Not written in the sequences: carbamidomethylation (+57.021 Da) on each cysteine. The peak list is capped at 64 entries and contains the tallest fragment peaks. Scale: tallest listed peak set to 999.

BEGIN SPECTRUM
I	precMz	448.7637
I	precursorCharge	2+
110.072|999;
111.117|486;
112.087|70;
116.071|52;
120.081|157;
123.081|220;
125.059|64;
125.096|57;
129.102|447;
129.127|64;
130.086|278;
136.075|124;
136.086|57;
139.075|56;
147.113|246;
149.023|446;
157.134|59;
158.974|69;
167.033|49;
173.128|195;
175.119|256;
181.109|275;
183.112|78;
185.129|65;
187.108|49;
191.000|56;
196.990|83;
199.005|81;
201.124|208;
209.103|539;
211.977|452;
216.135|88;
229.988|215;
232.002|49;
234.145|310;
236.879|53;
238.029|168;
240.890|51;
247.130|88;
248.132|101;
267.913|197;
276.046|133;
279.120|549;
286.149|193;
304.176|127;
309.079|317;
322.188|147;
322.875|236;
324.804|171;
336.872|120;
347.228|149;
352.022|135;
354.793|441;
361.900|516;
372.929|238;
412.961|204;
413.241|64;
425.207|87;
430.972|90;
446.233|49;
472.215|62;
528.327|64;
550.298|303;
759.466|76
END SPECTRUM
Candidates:
#1 HAILDLSK	0.99
Share of listed intensity explained: 33%
Backbone bonds with an ion: 6 of 7
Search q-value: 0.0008
Source protein: Anti-sigma factor antagonist (Synpcc7942_2121, Q31LB8)
Location: 60-67
Species: Synechococcus elongatus
Observed mass: 895.513 Da
Stretches of unproven order: L4-D5
Fragment annotation:
* 110.072 = imm H
* 129.102 = y1-H2O
* 130.086 = y1-NH3
* 147.113 = y1
* 181.109 = a2
* 209.103 = b2
* 216.135 = y2-H2O
* 234.145 = y2
* 304.176 = b3-H2O
* 322.188 = b3
* 347.228 = y3
* 413.241 = int. AILD
* 550.298 = b5
* 759.466 = y7

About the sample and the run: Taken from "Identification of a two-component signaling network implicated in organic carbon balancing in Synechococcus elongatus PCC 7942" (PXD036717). Source species: Synechococcus elongatus PCC 7942 = FACHB-805. Proteins were cut into peptides with trypsin. Instrument | Q Exactive. These are deconvoluted peaks, so an ion of higher charge, the precursor included, can appear at its 1+ m/z.